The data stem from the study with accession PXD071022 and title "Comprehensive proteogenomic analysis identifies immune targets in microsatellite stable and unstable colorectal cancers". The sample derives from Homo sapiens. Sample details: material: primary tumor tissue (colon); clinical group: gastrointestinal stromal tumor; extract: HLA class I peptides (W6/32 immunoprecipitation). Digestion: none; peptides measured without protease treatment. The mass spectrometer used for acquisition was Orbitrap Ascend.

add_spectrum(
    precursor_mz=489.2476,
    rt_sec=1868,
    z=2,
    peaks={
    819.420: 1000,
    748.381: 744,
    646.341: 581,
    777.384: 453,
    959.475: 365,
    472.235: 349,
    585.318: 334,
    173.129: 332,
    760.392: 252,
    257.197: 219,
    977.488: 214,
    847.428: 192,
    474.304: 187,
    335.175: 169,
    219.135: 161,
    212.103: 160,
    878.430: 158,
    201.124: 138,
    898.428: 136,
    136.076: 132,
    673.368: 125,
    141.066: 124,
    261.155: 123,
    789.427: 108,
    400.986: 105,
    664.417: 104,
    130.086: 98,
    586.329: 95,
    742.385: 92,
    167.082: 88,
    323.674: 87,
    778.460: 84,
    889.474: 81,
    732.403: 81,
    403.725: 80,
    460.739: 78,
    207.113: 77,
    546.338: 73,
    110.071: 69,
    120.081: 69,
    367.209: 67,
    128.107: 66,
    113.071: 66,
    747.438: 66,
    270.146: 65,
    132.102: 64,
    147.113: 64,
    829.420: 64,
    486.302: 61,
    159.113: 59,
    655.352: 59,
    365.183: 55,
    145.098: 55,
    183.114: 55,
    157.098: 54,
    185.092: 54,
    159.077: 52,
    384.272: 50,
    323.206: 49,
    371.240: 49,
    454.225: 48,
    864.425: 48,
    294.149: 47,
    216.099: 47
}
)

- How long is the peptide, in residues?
  9 amino acid residues.

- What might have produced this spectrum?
  GTAYIHGMK
Certainty: 99%

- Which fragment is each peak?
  [(110.071, "imm. H"), (130.086, "y1-NH3"), (136.076, "imm. Y"), (141.066, "b2-H2O"), (147.113, "y1"), (159.077, "b2"), (212.103, "b3-H2O"), (335.175, "y3"), (454.225, "y4-H2O"), (460.739, "y8(2+)"), (472.235, "y4"), (585.318, "y5"), (748.381, "y6"), (819.420, "y7"), (977.488, "precursor")]
Likely also present: RTISQSSSL (2+, m/z 489.77): y1 132.102, y2 219.135, b3 371.240, b5 586.329, b6 673.368, b7 760.392, b8 847.428